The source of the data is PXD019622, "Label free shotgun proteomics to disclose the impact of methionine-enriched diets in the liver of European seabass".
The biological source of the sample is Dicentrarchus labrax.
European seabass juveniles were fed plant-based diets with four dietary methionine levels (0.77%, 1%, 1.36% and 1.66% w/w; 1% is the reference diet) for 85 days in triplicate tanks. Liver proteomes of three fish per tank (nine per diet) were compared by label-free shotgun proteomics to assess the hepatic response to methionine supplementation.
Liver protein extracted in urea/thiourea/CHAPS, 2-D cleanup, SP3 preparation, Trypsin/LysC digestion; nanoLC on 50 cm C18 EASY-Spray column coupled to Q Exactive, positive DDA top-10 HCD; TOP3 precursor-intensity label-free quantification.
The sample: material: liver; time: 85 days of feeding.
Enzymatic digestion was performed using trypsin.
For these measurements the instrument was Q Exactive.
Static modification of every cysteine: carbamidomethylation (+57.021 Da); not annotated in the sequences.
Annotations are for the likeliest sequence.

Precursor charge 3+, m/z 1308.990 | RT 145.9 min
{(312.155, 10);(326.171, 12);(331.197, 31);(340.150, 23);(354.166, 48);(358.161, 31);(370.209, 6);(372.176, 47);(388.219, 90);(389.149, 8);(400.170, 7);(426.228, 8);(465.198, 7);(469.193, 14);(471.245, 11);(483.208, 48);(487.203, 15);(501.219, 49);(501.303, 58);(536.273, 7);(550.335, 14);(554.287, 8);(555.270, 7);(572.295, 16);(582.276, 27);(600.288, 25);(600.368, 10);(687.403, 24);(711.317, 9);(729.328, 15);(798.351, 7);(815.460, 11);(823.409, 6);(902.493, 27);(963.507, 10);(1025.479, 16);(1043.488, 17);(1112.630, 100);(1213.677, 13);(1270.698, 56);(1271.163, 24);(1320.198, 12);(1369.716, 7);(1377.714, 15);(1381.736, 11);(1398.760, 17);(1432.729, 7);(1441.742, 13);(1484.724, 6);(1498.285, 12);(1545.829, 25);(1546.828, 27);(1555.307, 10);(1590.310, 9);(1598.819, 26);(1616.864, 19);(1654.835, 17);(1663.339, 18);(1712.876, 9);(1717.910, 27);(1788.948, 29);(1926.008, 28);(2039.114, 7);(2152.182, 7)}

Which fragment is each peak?
331.197  y3
340.150  internal EEV-H2O
354.166  b3-H2O
358.161  internal EEV
370.209  y4-H2O
372.176  b3
388.219  y4
389.149  internal CLD
471.245  internal LEEV
483.208  b4-H2O
487.203  internal EEVE
501.219  b4
501.303  y5
572.295  a5
582.276  b5-H2O
600.288  b5
600.368  y6
687.403  y7
711.317  b6-H2O
729.328  b6
798.351  b7-H2O
815.460  y8
902.493  y9
963.507  y19^2+
1025.479  b9-H2O
1043.488  b9
1112.630  y11
1213.677  y12
1270.698  y13
1320.198  y25^2+
1377.714  y26^2+
1381.736  y14-NH3
1398.760  y14
1432.729  y27-H2O^2+
1441.742  y27^2+
1498.285  y28^2+
1545.829  y15
1546.828  y15 isotope
1555.307  y29^2+
1590.310  y30-NH3^2+
1598.819  y30^2+
1616.864  y16
1654.835  y31-NH3^2+
1663.339  y31^2+
1712.876  y32^2+
1717.910  y17
1788.948  y18
1926.008  y19
2152.182  y21

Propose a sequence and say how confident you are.
ELEEVESNLQDVCLDLLHATAFQGTPLSQSVLGPSK (confidence 0.99)

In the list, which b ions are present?
b3, b4, b5, b6 and b9.

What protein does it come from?
Mitochondrial-processing peptidase subunit beta (A0A8C4HPX1), residues 161 to 196; the same sequence is also encoded elsewhere (other genes: 6).

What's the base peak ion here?
The ion y11 accounts for m/z 1112.630: the last 11 residues (PLSQSVLGPSK), charge 1+.

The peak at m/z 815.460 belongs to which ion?
The peak at m/z 815.460 belongs to y8, i.e. the last 8 residues (QSVLGPSK), charge 1+.